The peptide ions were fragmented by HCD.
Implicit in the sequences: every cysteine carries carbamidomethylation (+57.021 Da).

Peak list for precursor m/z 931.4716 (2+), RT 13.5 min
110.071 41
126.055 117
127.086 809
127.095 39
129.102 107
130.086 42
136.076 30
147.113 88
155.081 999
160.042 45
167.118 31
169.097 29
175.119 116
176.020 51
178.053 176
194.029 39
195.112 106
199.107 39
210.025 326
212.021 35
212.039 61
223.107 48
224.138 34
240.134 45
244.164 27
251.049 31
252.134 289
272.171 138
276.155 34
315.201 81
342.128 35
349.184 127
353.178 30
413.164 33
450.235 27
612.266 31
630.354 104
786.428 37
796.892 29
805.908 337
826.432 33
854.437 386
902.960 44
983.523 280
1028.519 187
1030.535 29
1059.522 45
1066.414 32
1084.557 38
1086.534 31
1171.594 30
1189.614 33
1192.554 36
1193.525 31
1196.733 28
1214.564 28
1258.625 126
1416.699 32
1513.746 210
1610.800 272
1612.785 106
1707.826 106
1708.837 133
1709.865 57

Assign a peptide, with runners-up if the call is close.
GPPPPSASSTPAGQPTAVSR, 0.99

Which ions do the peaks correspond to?
155.081 is b2+; 127.086 is a2+; 854.437 is y18++; 805.908 is y17++; 252.134 is b3+; 983.523 is y10+; 1610.800 is y17+; 1513.746 is y16+; 349.184 is b4+; 1258.625 is y13+; 175.119 is y1+; 195.112 is int(PP); 630.354 is y6+; 902.960 is y19++; 199.107 is int(TP); 1084.557 is y11+; 224.138 is a3+; 1416.699 is y15+; 167.118 is int(PP-CO); 1086.534 is b13-H2O+; 1171.594 is y12+; 353.178 is int(PPSA); 796.892 is y17-H2O++; 169.097 is int(PA); 1214.564 is b14-H2O+; 450.235 is int(PPPSA)

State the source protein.
SRC kinase signaling inhibitor 1 (SRCIN1, Q9C0H9), residues 628 to 647.

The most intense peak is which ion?
Peak m/z 155.081 -> b2+: the first 2 residues (GP), charge 1+.